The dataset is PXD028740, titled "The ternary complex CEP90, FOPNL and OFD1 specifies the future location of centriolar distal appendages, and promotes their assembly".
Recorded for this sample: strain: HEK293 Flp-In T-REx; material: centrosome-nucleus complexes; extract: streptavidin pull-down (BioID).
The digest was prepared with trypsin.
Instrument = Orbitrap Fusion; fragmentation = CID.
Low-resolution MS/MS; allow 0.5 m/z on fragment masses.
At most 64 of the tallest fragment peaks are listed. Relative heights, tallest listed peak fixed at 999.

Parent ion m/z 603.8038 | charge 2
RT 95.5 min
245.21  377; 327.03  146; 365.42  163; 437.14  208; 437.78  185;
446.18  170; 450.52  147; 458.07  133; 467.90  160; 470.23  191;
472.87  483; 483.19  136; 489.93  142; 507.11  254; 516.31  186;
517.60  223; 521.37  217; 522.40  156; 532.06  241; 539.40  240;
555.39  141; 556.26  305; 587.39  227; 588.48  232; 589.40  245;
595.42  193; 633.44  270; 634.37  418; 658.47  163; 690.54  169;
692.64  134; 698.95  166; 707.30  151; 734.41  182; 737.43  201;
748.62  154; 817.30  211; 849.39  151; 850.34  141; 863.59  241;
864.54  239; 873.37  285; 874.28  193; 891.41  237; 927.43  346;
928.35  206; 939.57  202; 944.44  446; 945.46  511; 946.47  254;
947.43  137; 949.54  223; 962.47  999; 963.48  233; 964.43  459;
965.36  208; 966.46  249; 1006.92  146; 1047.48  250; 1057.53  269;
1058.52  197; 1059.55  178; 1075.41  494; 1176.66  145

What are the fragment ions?
y2: 245.21
b5: 470.23
b6: 633.44
y7: 737.43
b9-H2O: 873.37
b9-H2O 13C: 874.28
b9: 891.41
b10-H2O: 944.44
b10-NH3: 945.46
b10-NH3 13C: 946.47
y9: 949.54
b10: 962.47
b10 13C: 963.48
a11: 1047.48
b11-H2O: 1057.53
b11: 1075.41

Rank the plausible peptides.
LGSPDYGNSALL
Reliability: almost certain